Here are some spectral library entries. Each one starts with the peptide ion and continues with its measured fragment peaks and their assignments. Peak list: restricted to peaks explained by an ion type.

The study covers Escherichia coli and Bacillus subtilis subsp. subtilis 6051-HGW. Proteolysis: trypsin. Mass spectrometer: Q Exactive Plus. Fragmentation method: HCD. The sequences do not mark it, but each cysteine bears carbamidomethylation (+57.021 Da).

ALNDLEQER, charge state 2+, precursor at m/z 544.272
86.097 93 L/I immonium
157.133 100 a2+
158.135 15 a2+ isotope
185.128 19 b2+
561.268 31 y4+
674.348 23 y5+
789.379 20 y6+
903.409 22 y7+
Match confidence: high, 99%

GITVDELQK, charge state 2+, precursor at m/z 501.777
72.081 8 V immonium
74.061 6 T immonium
84.045 2 E-H2O immonium
84.081 7 K-NH3 immonium
86.097 66 L/I immonium
101.071 2 Q immonium
102.055 1 E immonium
129.102 10 y1-H2O+
130.086 4 y1-NH3+
143.118 100 a2+
147.113 11 y1+
171.113 20 b2+
173.128 28 int TV-CO
183.112 1 int TV-H2O
201.123 10 int TV
215.139 2 int IT
242.150 2 int LQ
245.077 6 int DE
254.150 9 b3-H2O+
257.160 4 y2-H2O+
258.145 7 y2-NH3+
272.160 8 b3+
275.171 5 y2+
344.145 2 int VDE
353.218 5 b4-H2O+
358.161 2 int DEL
388.256 5 y3+
445.195 2 int TVDE
492.769 5 precursor-H2O++
499.287 1 y4-H2O+
517.295 7 y4+
632.325 40 y5+
731.392 11 y6+
832.443 17 y7+
Match confidence: high, 99%

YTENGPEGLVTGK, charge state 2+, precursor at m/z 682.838
102.055 12 E immonium
129.103 20 y1-H2O+
130.087 5 y1-NH3+
136.076 100 Y immonium
147.113 6 y1+
187.071 4 int EG
187.108 5 y2-NH3+
203.103 8 int TE-CO
204.135 46 y2+
213.087 6 int TE-H2O
226.081 4 int EN-H2O
231.097 6 int TE
237.123 70 a2+
244.092 14 int EN
247.107 62 b2-H2O+
265.118 42 b2+
283.104 4 int ENG-H2O
284.122 4 int GPE
301.113 4 int ENG
305.181 71 y3+
376.150 23 b3-H2O+
400.729 5 y8++
404.251 37 y4+
574.358 27 y6+
592.303 8 y12-H2O++
800.453 50 y8+
857.472 63 y9+
954.478 15 y10-NH3+
971.512 62 y10+
1083.520 14 y11-NH3+
1100.559 45 y11+
1201.599 9 y12+
Match confidence: high, 99%